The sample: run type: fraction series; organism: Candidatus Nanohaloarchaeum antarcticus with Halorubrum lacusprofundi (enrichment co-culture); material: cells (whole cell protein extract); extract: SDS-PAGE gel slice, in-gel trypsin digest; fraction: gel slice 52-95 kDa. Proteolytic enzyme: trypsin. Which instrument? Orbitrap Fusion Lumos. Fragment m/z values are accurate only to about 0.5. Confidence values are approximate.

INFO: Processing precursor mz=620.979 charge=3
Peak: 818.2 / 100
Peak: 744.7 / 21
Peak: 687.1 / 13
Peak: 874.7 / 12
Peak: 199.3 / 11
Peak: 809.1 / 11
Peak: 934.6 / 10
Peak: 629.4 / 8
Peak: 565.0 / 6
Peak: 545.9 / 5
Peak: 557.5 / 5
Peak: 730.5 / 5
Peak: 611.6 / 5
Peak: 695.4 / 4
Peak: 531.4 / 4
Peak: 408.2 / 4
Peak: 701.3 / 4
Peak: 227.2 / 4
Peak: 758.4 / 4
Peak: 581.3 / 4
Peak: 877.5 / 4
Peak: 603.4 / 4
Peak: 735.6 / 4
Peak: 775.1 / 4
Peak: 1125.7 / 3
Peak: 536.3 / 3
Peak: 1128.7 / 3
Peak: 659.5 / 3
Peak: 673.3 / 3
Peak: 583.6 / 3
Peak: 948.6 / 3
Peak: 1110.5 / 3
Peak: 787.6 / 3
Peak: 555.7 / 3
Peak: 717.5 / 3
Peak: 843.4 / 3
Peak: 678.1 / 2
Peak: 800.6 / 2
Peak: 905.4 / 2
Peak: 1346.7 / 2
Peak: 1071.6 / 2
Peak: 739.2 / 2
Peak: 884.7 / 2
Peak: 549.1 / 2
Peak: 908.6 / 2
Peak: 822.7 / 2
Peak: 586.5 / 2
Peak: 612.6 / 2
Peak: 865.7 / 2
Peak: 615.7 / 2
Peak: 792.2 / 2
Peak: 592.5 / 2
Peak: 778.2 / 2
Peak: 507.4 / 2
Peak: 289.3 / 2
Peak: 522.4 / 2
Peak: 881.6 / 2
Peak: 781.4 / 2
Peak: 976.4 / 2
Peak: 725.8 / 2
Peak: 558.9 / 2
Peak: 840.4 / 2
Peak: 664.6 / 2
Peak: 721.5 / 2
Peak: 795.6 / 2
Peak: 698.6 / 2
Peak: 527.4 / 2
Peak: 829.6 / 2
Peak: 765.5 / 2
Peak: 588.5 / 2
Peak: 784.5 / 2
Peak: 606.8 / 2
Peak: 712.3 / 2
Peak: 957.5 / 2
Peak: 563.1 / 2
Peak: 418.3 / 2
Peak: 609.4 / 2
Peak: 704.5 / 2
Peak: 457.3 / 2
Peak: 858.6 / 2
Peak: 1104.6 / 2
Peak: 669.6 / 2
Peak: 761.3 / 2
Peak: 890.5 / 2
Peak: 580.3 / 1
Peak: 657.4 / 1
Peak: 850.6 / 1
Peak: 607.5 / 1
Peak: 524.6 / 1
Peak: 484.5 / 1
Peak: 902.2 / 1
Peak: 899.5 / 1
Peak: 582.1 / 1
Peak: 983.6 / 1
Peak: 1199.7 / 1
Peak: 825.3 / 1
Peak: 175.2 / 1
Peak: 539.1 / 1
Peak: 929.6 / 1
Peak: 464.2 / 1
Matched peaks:
199.3	a2
227.2	b2
289.3	y2
531.4	y4
536.3	y9(2+)
565.0	y10(2+)
629.4	y11(2+)
659.5	y5
687.1	y12(2+)
730.5	y6
744.7	y13(2+)
809.1	y14-18(2+)
818.2	y14(2+)
874.7	y15(2+)
877.5	y7
934.6	y8
1071.6	y9
1128.7	y10
Ranking:
1) LIFDDEGHGFAKLENR, 99%
Modifications: none | Bond coverage: 13 of 15 | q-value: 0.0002 | Order not shown by the fragments: L13-E14, N15-R16